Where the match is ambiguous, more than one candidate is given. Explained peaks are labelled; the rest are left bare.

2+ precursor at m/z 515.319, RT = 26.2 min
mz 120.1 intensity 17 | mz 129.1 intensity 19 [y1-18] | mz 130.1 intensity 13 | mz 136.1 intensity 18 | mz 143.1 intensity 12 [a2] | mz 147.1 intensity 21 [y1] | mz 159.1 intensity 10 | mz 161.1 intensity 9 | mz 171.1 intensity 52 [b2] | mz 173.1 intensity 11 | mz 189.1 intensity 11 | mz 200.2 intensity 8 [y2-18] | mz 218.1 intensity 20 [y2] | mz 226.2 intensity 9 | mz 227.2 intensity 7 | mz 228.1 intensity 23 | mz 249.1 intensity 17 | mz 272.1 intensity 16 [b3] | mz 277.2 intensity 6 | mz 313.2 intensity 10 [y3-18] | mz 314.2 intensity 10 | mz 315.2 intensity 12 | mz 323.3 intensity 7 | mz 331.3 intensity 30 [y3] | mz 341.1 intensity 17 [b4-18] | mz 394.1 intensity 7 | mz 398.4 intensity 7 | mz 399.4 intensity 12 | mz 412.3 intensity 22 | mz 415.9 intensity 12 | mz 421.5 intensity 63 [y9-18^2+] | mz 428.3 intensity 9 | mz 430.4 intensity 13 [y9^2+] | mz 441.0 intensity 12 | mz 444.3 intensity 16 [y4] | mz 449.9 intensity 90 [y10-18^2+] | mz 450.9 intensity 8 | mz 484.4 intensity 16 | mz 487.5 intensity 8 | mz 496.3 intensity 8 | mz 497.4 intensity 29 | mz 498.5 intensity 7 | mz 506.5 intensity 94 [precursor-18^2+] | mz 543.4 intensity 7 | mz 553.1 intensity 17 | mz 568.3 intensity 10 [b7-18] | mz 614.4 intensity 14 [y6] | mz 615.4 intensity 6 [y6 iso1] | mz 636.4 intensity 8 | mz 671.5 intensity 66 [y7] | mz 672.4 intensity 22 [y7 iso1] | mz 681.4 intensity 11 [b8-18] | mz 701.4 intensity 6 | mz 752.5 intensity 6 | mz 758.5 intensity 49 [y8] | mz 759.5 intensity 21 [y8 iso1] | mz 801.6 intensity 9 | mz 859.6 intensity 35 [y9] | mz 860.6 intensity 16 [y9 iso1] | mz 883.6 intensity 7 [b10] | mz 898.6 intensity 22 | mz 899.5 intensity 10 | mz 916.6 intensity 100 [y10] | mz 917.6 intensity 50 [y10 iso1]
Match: IGTSGVAILAK (prob. 99%)
PTMs: none | Molecular formula: C46H84N12O14 | Calculated mass: 1028.6230 Da | Intensity explained: 68% | Bond coverage: 9 of 10 | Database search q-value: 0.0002 | From protein: Methylthioribose-1-phosphate isomerase (mtnA, B8I0S0) | Precursor neutral mass: 1028.623 Da | Residues whose order the peaks leave open: V6-A7

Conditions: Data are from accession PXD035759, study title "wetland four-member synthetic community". Recorded for this sample: organism: Ruminiclostridium cellulolyticum + Desulfovibrio vulgaris + Methanospirillum hungatei + Methanosaeta concilii; strain: H10 + Hildenborough + JF-1 + GP6; material: cells (quad-culture cell pellet); medium: modified VM medium with 10 g/L cellulose. The peptides come from proteins digested with trypsin. The instrument in this experiment was LTQ Orbitrap Elite; ions were fragmented by HCD. Fragments were measured at unit resolution, so match them within 0.5 m/z.